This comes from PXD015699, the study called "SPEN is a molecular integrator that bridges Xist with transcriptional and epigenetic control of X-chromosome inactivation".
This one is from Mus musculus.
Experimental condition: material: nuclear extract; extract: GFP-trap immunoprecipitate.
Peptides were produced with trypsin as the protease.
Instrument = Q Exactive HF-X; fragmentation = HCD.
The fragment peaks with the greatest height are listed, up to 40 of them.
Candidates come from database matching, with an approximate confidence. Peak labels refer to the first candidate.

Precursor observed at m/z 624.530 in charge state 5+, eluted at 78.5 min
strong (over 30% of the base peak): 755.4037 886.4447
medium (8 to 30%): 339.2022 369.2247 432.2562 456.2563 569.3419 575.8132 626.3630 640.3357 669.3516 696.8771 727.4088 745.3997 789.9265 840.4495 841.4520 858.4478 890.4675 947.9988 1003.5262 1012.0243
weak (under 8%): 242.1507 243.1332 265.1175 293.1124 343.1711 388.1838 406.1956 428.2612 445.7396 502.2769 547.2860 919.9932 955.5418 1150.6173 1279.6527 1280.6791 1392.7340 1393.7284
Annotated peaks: 242.1507 = IQ internal; 243.1332 = EL internal; 339.2022 = PIQ internal; 343.1711 = b3; 428.2612 = a4; 432.2562 = y3; 445.7396 = y7^2+; 456.2563 = b4; 502.2769 = y8^2+; 547.2860 = y4; 569.3419 = b5; 575.8132 = y9^2+; 626.3630 = b6; 640.3357 = y10^2+; 696.8771 = y11^2+; 727.4088 = a7; 755.4037 = b7; 789.9265 = y13^2+; 840.4495 = y14^2+; 858.4478 = a8; 886.4447 = b8; 890.4675 = y7; 947.9988 = y17^2+; 1012.0243 = y18^2+; 1150.6173 = y9; 1279.6527 = y10; 1392.7340 = y11; 1393.7284 = y11 M+1
Suggested sequence: RGELLGEMPIQGSATSVLEFLSQKDKER
Chance of being right: 99%
Mods: none
Elemental formula: C134H224N38O45S
Monoisotopic mass: 3117.6128 Da
Matched intensity: 81%
Taxon: Mus musculus